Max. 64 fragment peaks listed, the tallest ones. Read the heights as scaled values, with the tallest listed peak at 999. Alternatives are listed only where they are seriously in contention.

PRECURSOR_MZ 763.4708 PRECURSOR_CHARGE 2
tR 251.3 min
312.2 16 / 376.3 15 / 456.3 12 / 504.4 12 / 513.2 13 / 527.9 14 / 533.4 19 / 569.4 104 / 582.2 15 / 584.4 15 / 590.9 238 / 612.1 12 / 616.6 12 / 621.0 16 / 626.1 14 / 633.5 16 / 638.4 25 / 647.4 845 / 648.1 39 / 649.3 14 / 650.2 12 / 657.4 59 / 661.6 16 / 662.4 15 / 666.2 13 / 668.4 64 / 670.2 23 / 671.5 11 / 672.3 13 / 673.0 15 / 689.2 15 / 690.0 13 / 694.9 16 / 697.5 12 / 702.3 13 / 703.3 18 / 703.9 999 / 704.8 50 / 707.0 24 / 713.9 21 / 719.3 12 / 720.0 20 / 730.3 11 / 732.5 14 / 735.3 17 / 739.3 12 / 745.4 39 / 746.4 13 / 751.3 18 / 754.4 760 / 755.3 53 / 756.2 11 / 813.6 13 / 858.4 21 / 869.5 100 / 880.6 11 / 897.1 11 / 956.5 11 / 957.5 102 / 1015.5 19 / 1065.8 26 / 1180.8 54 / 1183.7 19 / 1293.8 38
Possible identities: {"(tmt)-LLIVSNPVDILT": "favoured, 75%", "(tmt)-IIIVSNPVDILT": "outside chance, 25%"}
The sequence fits with Ile and with Leu.
Observed mass: 1524.927 Da
Interpreted peaks (top candidate):
657.4  y6
858.4  y8
957.5  y9
569.4  b3
668.4  b4
869.5  b6
1065.8  b8
1180.8  b9
1293.8  b10
754.4  p-18^2

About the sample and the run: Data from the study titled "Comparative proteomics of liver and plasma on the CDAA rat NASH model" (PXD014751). organism=Rattus norvegicus. The sample: strain: Han Wistar (RjHan:WI); time: 12 weeks on diet; diet: CDAA and CSAA animals mixed in one TMT plex. Digestion: trypsin. The instrument in this experiment was Orbitrap Fusion Lumos; ions were fragmented by CID. Fragment masses are of low resolution, good to about 0.5 m/z.